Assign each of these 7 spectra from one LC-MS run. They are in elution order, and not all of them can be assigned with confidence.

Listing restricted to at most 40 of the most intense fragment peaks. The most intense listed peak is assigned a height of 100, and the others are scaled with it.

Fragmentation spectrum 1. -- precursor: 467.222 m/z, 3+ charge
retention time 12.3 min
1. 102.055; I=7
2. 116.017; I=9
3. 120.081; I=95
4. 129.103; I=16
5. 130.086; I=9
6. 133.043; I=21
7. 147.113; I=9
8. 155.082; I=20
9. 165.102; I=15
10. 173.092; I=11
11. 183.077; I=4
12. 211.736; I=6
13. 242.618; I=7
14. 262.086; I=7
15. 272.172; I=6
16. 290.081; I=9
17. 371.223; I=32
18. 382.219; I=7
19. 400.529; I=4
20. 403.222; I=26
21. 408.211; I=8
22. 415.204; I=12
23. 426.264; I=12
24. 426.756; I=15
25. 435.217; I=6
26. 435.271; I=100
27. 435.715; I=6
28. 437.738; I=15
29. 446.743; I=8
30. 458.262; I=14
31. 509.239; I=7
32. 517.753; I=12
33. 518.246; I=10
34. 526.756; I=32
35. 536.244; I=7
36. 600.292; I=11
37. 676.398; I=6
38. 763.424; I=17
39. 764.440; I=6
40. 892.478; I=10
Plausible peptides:
1. EAFC(cam)ESSEK(cam)KK, very low, 35%
2. EAFC(cam)ESSEKK(cam)K, very low, 30%
3. EAFC(cam)ESSE(cam)KKK, very low, 10%
4. something unlisted, very low, 25%
Localization is not certain.
Precursor neutral mass: 1398.644 Da
Peak assignments, assuming the first: 102.055 (a1); 120.081 (Imm-F); 129.103 (y1-H2O); 130.086 (y1-NH3); 133.043 (Imm-C(cam)); 147.113 (y1); 173.092 (a2); 183.077 (b2-H2O); 262.086 (C(cam)E-CO internal); 290.081 (C(cam)E internal); 382.219 (y6++); 400.529 (y9+++); 437.738 (y7-H2O++); 446.743 (y7++); 517.753 (y8-H2O++); 518.246 (y8-NH3++); 526.756 (y8++); 600.292 (y9++); 676.398 (y5); 763.424 (y6); 892.478 (y7)

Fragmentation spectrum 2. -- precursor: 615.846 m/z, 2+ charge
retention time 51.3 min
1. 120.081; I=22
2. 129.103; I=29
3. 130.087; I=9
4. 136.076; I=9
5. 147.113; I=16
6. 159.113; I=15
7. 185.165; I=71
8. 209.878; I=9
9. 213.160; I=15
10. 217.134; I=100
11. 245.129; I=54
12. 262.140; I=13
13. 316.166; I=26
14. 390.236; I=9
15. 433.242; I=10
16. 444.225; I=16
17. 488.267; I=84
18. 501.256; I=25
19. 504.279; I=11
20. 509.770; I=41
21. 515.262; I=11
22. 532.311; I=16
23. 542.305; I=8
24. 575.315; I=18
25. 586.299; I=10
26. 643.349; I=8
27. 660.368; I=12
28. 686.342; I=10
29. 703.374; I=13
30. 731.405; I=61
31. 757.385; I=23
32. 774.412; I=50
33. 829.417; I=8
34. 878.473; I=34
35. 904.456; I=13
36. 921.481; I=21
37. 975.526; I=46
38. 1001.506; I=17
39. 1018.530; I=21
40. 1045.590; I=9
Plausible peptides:
1. LVPFAQAAK(carb)DK, high, 90%
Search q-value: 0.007; Precursor neutral mass: 1229.677 Da; Order not fixed by the main ion series: L1-V2
Peak assignments: 120.081 (Imm-F); 129.103 (y1-H2O); 130.087 (y1-NH3); 147.113 (y1); 185.165 (a2); 213.160 (b2); 217.134 (PF-CO internal); 245.129 (PF internal); 262.140 (y2); 316.166 (PFA internal); 433.242 (y3); 444.225 (PFAQ internal); 501.256 (y9-NH3++); 504.279 (y4); 509.770 (y9++); 515.262 (PFAQA internal); 575.315 (y5); 586.299 (PFAQAA internal); 686.342 (y6-NH3); 703.374 (y6); 757.385 (y7-NH3); 774.412 (y7); 904.456 (y8-NH3); 921.481 (y8); 1001.506 (y9-NH3); 1018.530 (y9)

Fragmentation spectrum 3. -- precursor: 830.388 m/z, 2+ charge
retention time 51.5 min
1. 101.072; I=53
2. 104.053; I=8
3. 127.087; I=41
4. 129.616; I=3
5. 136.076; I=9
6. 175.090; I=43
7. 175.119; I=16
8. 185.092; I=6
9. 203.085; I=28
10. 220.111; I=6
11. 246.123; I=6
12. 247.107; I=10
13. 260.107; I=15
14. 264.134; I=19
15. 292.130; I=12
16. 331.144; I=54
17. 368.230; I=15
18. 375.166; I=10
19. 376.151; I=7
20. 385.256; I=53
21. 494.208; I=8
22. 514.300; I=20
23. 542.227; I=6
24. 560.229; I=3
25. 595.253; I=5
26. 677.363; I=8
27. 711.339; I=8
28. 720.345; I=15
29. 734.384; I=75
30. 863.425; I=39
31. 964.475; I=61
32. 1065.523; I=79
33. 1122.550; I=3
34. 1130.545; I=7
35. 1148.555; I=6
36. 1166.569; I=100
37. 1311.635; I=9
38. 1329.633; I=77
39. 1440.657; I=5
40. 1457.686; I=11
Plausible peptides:
1. AMQYTTTEGYEPLR, very high, 99%
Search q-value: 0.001; Precursor neutral mass: 1658.761 Da; Order not fixed by the main ion series: A1-M2, P12-L13
Peak assignments: 101.072 (Imm-Q); 104.053 (Imm-M); 136.076 (Imm-Y); 175.090 (a2); 175.119 (y1); 203.085 (b2); 260.107 (MQ internal); 264.134 (QY-CO internal); 292.130 (QY internal); 331.144 (b3); 368.230 (y3-NH3); 385.256 (y3); 494.208 (b4); 514.300 (y4); 595.253 (b5); 677.363 (y5); 720.345 (y12-H2O++); 734.384 (y6); 863.425 (y7); 964.475 (y8); 1065.523 (y9); 1148.555 (y10-H2O); 1166.569 (y10); 1329.633 (y11); 1440.657 (y12-NH3); 1457.686 (y12)

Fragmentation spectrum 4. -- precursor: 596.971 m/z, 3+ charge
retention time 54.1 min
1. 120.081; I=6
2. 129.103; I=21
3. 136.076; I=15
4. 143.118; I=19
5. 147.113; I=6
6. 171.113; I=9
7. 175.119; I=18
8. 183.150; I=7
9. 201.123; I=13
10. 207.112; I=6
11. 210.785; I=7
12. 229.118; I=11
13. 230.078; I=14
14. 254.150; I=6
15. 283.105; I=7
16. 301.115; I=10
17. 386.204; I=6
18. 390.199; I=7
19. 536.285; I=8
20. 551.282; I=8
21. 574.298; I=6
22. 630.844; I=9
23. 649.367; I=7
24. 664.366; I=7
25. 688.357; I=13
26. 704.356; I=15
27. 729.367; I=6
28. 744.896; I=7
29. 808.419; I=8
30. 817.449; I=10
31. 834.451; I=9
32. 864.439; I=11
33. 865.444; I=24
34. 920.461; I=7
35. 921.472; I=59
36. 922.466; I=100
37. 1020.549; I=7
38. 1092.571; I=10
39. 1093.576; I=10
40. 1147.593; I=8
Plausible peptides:
1. AN(deam)NIDLSDKINSLNEK, low, 55%
2. ANN(deam)IDLSDKINSLNEK, very low, 35%
Precursor neutral mass: 1787.891 Da
Peak assignments, assuming the first: 129.103 (y1-H2O); 147.113 (y1); 283.105 (b3-H2O); 301.115 (b3); 390.199 (y3); 574.298 (y10++); 630.844 (y11++); 688.357 (y12++); 704.356 (y6); 744.896 (y13++); 817.449 (y7); 1147.593 (y10)

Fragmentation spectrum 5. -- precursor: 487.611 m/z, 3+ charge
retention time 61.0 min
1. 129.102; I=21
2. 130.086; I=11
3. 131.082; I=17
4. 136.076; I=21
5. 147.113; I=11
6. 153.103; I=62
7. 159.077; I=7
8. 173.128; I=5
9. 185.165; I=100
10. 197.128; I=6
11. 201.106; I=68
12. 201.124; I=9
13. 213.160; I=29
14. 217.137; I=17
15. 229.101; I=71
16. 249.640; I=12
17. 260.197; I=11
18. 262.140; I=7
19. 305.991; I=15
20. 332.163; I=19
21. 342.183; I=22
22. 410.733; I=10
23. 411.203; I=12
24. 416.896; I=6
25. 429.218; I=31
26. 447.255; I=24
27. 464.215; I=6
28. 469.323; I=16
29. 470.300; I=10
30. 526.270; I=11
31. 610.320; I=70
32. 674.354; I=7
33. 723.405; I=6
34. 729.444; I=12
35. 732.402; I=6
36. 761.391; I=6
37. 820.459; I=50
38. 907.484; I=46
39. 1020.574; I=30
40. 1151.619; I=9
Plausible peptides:
1. IVPMISPIYK(cam)DK, moderate, 75%
2. something unlisted, very low, 25%
Precursor neutral mass: 1459.811 Da
Peak assignments: 129.102 (y1-H2O); 130.086 (y1-NH3); 136.076 (Imm-Y); 147.113 (y1); 173.128 (IS-CO internal); 185.165 (a2); 197.128 (VP internal); 201.106 (PM-CO internal); 201.124 (IS internal); 213.160 (b2); 229.101 (PM internal); 262.140 (y2); 332.163 (MIS internal); 342.183 (PMI internal); 410.733 (y6++); 416.896 (y10+++); 429.218 (PMIS internal); 447.255 (y3); 464.215 (YK(cam)D internal); 526.270 (PMISP internal); 610.320 (y4); 674.354 (PIYK(cam)D internal); 723.405 (y5); 820.459 (y6); 907.484 (y7); 1020.574 (y8); 1151.619 (y9)

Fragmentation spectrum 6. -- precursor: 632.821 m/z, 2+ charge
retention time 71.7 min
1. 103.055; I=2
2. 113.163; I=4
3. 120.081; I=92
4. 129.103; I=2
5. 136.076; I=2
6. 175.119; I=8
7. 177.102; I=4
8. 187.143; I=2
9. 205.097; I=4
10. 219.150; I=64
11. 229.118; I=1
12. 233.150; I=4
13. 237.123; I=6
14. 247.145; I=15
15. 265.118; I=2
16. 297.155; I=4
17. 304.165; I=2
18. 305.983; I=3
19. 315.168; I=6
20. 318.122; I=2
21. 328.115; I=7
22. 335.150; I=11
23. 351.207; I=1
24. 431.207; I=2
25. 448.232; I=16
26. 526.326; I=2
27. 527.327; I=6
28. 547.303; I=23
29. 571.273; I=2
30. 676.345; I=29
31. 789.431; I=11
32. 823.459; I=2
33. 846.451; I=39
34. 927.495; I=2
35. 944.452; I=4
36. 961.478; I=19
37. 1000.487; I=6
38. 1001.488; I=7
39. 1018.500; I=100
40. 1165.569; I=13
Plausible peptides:
1. VFGN(deam)GLEVIC(cam)R, very high, 99%
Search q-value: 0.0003; Precursor neutral mass: 1263.627 Da; Order not fixed by the main ion series: none
Peak assignments: 120.081 (Imm-F); 175.119 (y1); 177.102 (FG-CO internal); 205.097 (FG internal); 219.150 (a2); 229.118 (EV internal); 247.145 (b2); 304.165 (b3); 318.122 (y2-NH3); 335.150 (y2); 431.207 (y3-NH3); 448.232 (y3); 547.303 (y4); 676.345 (y5); 789.431 (y6); 846.451 (y7); 944.452 (y8-NH3); 961.478 (y8); 1000.487 (y9-H2O); 1001.488 (y9-H2O 13C); 1018.500 (y9); 1165.569 (y10)

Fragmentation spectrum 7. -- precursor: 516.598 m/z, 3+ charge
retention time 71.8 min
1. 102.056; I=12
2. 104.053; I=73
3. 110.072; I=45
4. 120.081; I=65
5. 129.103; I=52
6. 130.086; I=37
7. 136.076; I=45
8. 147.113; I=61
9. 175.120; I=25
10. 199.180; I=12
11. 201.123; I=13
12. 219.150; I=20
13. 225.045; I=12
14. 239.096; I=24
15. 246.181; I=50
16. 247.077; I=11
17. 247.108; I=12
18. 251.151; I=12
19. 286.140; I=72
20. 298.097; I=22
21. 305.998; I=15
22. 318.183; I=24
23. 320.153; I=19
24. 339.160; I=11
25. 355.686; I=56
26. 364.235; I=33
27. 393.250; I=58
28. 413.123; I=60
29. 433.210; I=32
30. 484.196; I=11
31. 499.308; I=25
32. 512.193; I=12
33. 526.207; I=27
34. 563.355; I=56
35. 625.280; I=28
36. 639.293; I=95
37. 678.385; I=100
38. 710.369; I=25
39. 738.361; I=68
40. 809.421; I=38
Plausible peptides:
1. LLHC(cam)DVMDGIFVK with an M+1 precursor, very high, 99%
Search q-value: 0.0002; Precursor neutral mass: 1546.772 Da (M+1 peak); Order not fixed by the main ion series: L1-H3, C4-D5, G9-I10
Peak assignments: 104.053 (Imm-M); 110.072 (Imm-H); 120.081 (Imm-F); 129.103 (y1-H2O); 130.086 (y1-NH3); 147.113 (y1); 199.180 (a2); 246.181 (y2); 247.077 (MD internal); 251.151 (LH internal); 286.140 (DGI internal); 298.097 (HC(cam) internal); 318.183 (GIF internal); 320.153 (b5++); 364.235 (b3); 393.250 (y3); 413.123 (HC(cam)D internal); 433.210 (DGIF internal); 512.193 (HC(cam)DV internal); 526.207 (LHC(cam)D internal); 563.355 (y5); 639.293 (b5); 678.385 (y6); 710.369 (a6); 738.361 (b6); 809.421 (y7)

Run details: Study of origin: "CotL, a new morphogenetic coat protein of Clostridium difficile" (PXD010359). Organism: Clostridioides difficile 630. Sample conditions: strain: 630; material: spores; extract: total spore proteins, urea 8 M. The digesting enzyme was trypsin. MS/MS on Q Exactive HF, fragmentation by HCD.